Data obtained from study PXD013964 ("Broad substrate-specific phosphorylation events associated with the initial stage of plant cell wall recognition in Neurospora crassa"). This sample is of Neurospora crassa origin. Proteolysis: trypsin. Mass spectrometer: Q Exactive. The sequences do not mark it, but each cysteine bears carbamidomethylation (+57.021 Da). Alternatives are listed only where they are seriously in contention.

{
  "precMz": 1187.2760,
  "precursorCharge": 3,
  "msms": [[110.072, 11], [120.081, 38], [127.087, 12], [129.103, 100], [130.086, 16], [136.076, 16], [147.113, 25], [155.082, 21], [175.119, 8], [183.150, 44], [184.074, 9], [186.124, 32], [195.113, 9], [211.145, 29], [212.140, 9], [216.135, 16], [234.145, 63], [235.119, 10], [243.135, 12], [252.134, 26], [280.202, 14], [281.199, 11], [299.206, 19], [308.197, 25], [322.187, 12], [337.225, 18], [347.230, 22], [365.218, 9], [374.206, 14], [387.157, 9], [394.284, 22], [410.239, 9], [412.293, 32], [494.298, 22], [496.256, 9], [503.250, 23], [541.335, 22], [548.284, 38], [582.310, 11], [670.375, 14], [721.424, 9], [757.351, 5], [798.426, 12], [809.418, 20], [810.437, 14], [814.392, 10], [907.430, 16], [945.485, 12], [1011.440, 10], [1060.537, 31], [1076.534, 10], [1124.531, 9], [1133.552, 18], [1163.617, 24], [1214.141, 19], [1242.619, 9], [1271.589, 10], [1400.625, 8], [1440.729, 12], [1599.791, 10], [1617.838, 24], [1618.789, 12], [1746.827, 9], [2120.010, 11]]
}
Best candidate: LGKIEEQFMGPPIPLYEPLEDGRNDNIFISK 99%
Chemical formula: C162H251N39O49S; Calculated monoisotopic mass: 3558.8069 Da; From protein: Rab GDP dissociation inhibitor (NCU05288, Q7S909); Position in protein: 394-424; Precursor neutral mass: 3558.806 Da
Matched peaks: 120.08 [imm. F] | 127.09 [internal GP-CO] | 129.10 [y1-H2O] | 130.09 [y1-NH3] | 136.08 [imm. Y] | 147.11 [y1] | 155.08 [internal GP] | 183.15 [internal PI-CO] | 186.12 [internal GK] | 195.11 [internal PP] | 211.15 [internal PI] | 216.14 [y2-H2O] | 234.15 [y2] | 243.14 [internal IE] | 252.13 [internal GPP] | 281.20 [b3-H2O] | 299.21 [b3] | 308.20 [internal PPI] | 347.23 [y3] | 365.22 [internal GPPI] | 374.21 [internal PLY] | 394.28 [b4-H2O] | 412.29 [b4] | 494.30 [y4] | 503.25 [internal PLYE] | 541.34 [b5] | 582.31 [y10²⁺] | 670.38 [b6] | 721.42 [y6] | 798.43 [b7] | 809.42 [y14²⁺] | 1060.54 [y18²⁺] | 1076.53 [b9] | 1133.55 [b10] | 1163.62 [y10] | 1214.14 [y21²⁺] | 1242.62 [y22²⁺] | 1440.73 [b13] | 1599.79 [y14-H2O] | 1617.84 [y14]